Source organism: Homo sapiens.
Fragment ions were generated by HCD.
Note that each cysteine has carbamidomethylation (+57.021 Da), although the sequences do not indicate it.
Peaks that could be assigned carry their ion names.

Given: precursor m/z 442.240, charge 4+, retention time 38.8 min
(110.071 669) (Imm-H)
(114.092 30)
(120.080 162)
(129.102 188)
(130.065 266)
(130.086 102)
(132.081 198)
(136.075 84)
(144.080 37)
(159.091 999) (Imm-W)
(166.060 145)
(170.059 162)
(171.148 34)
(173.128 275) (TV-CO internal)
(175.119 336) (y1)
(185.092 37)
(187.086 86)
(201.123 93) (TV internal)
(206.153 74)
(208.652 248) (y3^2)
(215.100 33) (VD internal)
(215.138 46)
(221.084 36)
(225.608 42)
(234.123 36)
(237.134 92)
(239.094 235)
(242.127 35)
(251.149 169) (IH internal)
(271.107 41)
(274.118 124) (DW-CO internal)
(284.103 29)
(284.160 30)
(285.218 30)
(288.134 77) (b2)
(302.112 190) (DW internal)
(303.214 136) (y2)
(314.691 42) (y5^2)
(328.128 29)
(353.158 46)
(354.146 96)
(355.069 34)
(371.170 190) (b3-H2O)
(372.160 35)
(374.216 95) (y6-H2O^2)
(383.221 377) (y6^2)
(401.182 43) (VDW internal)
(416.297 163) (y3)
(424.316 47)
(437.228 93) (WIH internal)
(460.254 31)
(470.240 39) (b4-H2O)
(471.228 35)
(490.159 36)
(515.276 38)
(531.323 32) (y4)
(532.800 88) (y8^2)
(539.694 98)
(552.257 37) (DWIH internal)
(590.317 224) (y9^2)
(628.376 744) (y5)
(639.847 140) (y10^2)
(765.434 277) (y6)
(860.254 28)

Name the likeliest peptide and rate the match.
- WTTVVDWIHPDLKR (firm, 99%)